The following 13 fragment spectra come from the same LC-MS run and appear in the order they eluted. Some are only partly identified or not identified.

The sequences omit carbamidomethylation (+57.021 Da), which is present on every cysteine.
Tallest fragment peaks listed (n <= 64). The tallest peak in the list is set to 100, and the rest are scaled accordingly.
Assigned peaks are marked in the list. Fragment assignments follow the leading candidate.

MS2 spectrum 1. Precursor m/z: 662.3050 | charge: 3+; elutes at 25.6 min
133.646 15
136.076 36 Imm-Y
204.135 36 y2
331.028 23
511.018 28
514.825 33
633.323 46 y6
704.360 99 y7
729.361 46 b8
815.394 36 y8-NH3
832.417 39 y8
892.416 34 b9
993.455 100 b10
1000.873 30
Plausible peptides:
1. VGKGDSGQYTCQATNDVGK: 90%
Modified residues: only the fixed ones
Elemental formula: C80H129N25O32S
Matched intensity: 79%
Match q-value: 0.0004

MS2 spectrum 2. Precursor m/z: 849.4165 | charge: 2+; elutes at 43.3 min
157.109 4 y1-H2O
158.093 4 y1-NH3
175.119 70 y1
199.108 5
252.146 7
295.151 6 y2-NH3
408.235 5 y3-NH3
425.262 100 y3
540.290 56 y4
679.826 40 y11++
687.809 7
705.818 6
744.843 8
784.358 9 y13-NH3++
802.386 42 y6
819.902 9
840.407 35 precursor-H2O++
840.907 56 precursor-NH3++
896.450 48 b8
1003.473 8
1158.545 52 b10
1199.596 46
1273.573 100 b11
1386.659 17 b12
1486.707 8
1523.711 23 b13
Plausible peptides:
1. IPEGERVDFDDIHR: 90%
Modified residues: none
Elemental formula: C73H112N22O25
Matched intensity: 87%
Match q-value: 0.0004

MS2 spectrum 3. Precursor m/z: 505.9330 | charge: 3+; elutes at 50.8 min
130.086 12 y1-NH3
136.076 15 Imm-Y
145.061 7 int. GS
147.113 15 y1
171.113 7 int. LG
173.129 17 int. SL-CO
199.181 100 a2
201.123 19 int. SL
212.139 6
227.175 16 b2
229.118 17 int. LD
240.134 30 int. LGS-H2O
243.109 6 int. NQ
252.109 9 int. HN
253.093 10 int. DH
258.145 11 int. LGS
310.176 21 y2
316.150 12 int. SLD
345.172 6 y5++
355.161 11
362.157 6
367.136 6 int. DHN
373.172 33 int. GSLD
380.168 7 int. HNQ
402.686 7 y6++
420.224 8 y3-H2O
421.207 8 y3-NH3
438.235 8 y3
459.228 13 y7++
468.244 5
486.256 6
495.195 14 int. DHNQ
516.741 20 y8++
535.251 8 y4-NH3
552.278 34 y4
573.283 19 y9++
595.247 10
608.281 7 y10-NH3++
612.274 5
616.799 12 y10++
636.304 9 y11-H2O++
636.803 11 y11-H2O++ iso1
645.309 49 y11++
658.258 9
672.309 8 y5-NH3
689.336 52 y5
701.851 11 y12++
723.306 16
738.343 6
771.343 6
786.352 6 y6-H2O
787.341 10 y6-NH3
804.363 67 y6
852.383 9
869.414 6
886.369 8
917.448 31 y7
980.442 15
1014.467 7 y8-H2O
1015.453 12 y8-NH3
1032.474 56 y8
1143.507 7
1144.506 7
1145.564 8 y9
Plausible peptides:
1. LLGSLDIDHNQYK: 99%
Modified residues: none
Elemental formula: C67H106N18O22
Matched intensity: 86%
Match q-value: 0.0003

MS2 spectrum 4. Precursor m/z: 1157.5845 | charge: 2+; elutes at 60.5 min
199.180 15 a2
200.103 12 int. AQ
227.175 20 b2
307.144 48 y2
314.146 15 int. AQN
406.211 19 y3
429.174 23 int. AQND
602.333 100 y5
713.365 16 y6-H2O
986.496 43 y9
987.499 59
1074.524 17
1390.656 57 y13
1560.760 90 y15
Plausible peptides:
1. IIAQNDVGLSETSPASEPVVCK: 90%
Modified residues: only the fixed ones
Elemental formula: C98H164N26O36S
Matched intensity: 86%
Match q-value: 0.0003

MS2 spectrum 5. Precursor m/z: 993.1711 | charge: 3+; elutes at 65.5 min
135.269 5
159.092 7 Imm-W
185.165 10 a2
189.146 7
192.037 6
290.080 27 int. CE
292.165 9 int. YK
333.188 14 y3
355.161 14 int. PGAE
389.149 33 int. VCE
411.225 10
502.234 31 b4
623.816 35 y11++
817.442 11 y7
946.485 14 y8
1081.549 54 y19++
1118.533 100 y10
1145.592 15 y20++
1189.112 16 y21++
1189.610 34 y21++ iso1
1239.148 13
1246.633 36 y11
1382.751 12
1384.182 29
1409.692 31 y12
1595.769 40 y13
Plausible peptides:
1. LVCEVSKPGAEVIWYKGDEEIIETGR: 90%
Modified residues: only the fixed ones
Elemental formula: C132H209N33O43S
Matched intensity: 86%
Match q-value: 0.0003

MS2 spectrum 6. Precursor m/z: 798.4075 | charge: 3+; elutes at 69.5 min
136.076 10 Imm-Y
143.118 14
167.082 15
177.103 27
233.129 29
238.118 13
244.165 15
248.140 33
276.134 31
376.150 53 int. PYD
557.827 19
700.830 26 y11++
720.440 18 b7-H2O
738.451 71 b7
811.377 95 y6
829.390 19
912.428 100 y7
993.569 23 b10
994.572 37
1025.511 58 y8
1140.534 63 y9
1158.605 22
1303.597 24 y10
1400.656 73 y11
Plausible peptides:
1. KKDPVAVPSAPYDITCLESFR: 90%
Modified residues: only the fixed ones
Elemental formula: C107H169N27O33S
Matched intensity: 69%
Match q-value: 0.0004

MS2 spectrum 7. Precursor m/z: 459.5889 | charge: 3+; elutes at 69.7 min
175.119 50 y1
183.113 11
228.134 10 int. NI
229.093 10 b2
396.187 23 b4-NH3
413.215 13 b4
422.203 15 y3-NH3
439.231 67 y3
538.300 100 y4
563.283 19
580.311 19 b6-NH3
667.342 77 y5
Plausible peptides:
1. NNIALALEVTYR: 99%
Modified residues: none
Elemental formula: C61H101N17O19
Matched intensity: 93%
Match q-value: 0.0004

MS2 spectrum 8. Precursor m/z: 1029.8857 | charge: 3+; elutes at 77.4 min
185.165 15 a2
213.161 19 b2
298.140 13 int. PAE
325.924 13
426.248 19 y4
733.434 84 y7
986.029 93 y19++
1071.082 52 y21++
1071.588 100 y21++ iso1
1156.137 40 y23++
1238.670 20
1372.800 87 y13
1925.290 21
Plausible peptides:
1. VLASNEYGIGLPAETAEPVKVSEPPLPPGR: 60%

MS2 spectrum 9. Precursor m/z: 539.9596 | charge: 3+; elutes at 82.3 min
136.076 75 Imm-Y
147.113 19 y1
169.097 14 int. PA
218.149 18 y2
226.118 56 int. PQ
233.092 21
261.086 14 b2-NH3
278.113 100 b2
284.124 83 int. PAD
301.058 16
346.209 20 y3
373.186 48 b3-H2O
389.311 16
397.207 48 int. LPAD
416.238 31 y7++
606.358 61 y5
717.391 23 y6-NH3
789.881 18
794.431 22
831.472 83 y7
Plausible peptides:
1. YNLPADLPQFIQAK: 90%
Modified residues: none
Elemental formula: C76H116N18O21
Matched intensity: 88%
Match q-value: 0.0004

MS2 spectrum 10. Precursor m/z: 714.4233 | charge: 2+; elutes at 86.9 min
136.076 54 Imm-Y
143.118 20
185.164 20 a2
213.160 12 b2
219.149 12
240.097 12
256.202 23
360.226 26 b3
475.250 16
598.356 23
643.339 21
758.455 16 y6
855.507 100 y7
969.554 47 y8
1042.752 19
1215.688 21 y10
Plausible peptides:
1. LVFVNPPYLLPR: 90%
Modified residues: none
Elemental formula: C71H110N16O15
Matched intensity: 67%
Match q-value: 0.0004

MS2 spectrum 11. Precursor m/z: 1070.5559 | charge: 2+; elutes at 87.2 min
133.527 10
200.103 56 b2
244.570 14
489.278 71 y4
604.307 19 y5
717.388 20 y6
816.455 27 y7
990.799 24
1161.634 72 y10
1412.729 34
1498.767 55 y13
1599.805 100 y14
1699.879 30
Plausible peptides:
1. AQIEVTSSYTMLVIDNVTR: 90%
Modified residues: none
Elemental formula: C92H154N24O32S
Matched intensity: 79%
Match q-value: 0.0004

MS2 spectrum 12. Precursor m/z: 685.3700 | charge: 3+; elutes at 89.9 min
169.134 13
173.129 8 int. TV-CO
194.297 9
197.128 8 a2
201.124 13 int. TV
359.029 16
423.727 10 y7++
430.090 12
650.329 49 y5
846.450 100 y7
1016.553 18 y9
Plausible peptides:
1. [Gln->pyro-Glu]-QLKDIEQTVGLPVTLTCR: 60%

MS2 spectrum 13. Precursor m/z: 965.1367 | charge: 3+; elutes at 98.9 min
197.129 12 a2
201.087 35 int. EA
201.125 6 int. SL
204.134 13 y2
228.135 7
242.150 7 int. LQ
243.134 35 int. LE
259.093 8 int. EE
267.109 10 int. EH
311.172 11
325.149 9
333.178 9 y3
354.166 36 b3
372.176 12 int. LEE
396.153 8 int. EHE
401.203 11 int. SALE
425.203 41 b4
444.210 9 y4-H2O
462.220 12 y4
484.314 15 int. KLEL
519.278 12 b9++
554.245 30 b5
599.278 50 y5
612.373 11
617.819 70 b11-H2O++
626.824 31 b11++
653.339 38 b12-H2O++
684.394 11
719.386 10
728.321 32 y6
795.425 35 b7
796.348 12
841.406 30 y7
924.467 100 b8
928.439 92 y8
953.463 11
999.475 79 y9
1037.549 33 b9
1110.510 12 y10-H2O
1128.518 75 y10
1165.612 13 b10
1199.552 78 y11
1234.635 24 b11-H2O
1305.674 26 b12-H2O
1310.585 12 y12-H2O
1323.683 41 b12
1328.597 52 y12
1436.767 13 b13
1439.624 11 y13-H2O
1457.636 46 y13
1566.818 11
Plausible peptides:
1. [Gln->pyro-Glu]-QLEAEKLELQSALEEAEASLEHEEGK: 99%
Modified residues: cyclisation to pyroglutamate on the N-terminus
Elemental formula: C123H197N31O49
Matched intensity: 93%
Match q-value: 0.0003

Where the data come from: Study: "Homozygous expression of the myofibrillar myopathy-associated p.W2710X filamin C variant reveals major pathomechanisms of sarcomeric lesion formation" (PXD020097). This one is from Mus musculus. Sample details: material: soleus muscle fiber sarcoplasm, laser-microdissected; extract: tryptic digest. The protease here was trypsin. Instrument used: Q Exactive.